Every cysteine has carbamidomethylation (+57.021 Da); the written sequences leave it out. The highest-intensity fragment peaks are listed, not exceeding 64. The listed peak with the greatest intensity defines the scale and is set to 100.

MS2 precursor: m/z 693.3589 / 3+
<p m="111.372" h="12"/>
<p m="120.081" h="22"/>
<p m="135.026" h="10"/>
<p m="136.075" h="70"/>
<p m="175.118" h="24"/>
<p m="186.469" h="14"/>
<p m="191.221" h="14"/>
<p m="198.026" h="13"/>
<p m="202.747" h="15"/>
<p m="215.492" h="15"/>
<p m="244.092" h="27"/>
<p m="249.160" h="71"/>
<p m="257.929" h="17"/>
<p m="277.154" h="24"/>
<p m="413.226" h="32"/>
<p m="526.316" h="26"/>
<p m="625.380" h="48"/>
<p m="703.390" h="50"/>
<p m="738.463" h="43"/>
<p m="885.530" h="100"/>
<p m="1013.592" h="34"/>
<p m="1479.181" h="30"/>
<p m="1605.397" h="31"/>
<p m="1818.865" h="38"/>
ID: YLNELSDETQFIVITHR
How sure: 99%
Modified residues: none; Error: +3.3 ppm; Explained intensity: 67%; Bonds covered: 8 of 16; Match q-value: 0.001; Stretches of unproven order: Y1-L2, N3-T9, T15-H16
Peaks accounted for:
<p m="111.372" h="12"/> "none"
<p m="120.081" h="22"/> "immonium F"
<p m="135.026" h="10"/> "none"
<p m="136.075" h="70"/> "immonium Y"
<p m="175.118" h="24"/> "y1"
<p m="186.469" h="14"/> "none"
<p m="191.221" h="14"/> "none"
<p m="198.026" h="13"/> "none"
<p m="202.747" h="15"/> "none"
<p m="215.492" h="15"/> "none"
<p m="244.092" h="27"/> "int(NE)"
<p m="249.160" h="71"/> "a2"
<p m="257.929" h="17"/> "none"
<p m="277.154" h="24"/> "b2"
<p m="413.226" h="32"/> "y3"
<p m="526.316" h="26"/> "y4"
<p m="625.380" h="48"/> "y5"
<p m="703.390" h="50"/> "none"
<p m="738.463" h="43"/> "y6"
<p m="885.530" h="100"/> "y7"
<p m="1013.592" h="34"/> "y8"
<p m="1479.181" h="30"/> "none"
<p m="1605.397" h="31"/> "none"
<p m="1818.865" h="38"/> "none"

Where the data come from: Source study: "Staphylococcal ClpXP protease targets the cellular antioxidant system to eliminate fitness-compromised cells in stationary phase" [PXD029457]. This sample is of Staphylococcus aureus origin. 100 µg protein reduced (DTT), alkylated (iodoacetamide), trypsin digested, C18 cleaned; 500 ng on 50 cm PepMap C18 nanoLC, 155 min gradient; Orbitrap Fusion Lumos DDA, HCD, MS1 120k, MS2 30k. Proteolytic enzyme: trypsin. Which instrument? Orbitrap Fusion Lumos.